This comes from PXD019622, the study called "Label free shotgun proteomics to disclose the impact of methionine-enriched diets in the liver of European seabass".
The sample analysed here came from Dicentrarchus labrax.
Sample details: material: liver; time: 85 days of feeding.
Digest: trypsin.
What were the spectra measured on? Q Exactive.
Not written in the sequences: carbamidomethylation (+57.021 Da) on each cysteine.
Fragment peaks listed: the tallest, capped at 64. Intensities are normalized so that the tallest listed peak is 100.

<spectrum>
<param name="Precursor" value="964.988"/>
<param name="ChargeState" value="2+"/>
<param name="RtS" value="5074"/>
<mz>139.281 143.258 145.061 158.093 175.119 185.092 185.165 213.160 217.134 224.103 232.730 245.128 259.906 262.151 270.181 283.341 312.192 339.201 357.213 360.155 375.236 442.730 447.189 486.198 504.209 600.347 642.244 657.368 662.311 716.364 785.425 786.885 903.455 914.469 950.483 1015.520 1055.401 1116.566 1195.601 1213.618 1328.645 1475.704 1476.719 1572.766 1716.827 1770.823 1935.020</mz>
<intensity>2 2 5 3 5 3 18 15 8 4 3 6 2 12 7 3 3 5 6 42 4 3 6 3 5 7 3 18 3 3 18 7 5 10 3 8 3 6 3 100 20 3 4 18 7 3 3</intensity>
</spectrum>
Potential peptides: {"IVGSPFDPTTEQGPQISR": "secure"}
Modified residues: none; Explained intensity: 84%; Bonds covered: 14 of 17; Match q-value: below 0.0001; Measured neutral mass: 1927.961 Da; Residues the ladder does not order: I1-V2, T10-E11, P14-Q15
Peak annotations:
175.119: y1
262.151: y2
375.236: y3
600.347: y5
657.368: y6
785.425: y7
1116.566: y10
1213.618: y11
1328.645: y12
1475.704: y13
1572.766: y14
786.885: y14(2+)
1716.827: y16
213.160: b2
270.181: b3
357.213: b4
716.364: b7
914.469: b9
158.093: y1-17
245.128: y2-17
1195.601: y11-18
339.201: b4-18
185.165: a2
145.061: internal-GS
185.092: internal-SP
360.155: internal-PFD
447.189: internal-SPFD
1476.719: y13 13C